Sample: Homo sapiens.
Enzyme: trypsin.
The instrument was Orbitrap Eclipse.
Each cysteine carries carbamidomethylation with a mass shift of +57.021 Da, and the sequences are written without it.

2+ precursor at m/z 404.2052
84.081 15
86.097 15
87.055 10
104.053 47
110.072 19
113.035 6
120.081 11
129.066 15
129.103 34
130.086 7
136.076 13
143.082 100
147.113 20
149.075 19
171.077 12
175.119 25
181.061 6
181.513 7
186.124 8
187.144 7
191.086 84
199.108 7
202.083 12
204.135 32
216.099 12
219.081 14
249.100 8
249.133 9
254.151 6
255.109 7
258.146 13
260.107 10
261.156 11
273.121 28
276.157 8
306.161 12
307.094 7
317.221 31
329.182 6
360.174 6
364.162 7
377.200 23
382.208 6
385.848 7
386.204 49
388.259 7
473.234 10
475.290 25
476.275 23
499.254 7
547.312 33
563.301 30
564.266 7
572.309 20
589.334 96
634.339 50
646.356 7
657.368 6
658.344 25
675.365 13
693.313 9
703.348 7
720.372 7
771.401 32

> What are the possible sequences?
SMNSALGK
Assignment confidence: near certain, 99%
Other candidates: none close

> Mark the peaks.
84.081 imm(K-17) | 86.097 imm(L/I) | 87.055 imm(N) | 104.053 imm(M) | 129.103 y(1)-18 | 130.086 y(1)-17 | 147.113 y(1) | 186.124 y(2)-18 | 191.086 a(2) | 204.135 y(2) | 219.081 b(2) | 255.109 internal NSA-18 | 273.121 internal NSA | 317.221 y(3) | 329.182 internal SALG | 386.204 internal NSAL | 388.259 y(4) | 475.290 y(5) | 572.309 y(6)-17 | 589.334 y(6) | 703.348 y(7)-17 | 720.372 y(7)

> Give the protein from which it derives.
Aminoacyl tRNA synthase complex-interacting multifunctional protein 2 (AIMP2, Q13155), residues 258 to 265.